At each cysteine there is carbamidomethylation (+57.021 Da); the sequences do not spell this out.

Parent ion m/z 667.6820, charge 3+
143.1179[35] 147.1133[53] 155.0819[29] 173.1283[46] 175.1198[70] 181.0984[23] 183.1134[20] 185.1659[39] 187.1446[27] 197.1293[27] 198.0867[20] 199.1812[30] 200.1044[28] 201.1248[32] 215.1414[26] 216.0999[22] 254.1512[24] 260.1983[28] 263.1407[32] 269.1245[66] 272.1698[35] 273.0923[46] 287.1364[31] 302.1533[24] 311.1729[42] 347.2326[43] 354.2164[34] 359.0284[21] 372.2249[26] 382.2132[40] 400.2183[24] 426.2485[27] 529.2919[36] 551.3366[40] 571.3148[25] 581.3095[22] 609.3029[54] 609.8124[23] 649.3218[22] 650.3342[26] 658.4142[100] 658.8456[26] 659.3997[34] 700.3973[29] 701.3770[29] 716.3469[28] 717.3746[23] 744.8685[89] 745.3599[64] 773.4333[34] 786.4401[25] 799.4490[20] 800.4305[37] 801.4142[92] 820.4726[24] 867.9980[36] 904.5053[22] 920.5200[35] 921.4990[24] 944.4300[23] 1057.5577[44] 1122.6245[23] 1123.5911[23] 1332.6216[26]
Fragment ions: 147.1133 y1, 198.0867 GAS-18 internal, 200.1044 b3, 216.0999 GAS internal, 260.1983 y2, 269.1245 b4-18, 287.1364 b4, 347.2326 y3, 372.2249 a5, 382.2132 b5-18, 400.2183 b5, 529.2919 y9^2, 609.3029 y10^2, 658.4142 y6, 716.3469 y12^2, 744.8685 y13^2, 773.4333 y7, 801.4142 y14^2, 920.5200 y8, 1057.5577 y9, 1332.6216 y11
Likeliest peptide: AGASIIGVN[Deamidated]CHFDPTISLK, near certain
Modifications: deamidation on N9
Calculated monoisotopic mass: 2000.0037 Da
Neutral mass: 2000.024 Da
Residues the ladder does not order: A1-A3, P14-I16

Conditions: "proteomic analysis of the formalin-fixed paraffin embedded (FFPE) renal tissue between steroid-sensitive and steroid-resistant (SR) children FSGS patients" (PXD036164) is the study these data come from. The sample comes from Homo sapiens. Recorded for this sample: material: kidney biopsy, formalin-fixed paraffin-embedded; clinical group: focal segmental glomerulosclerosis (children). The digestion used trypsin. Instrument: Q Exactive HF, HCD.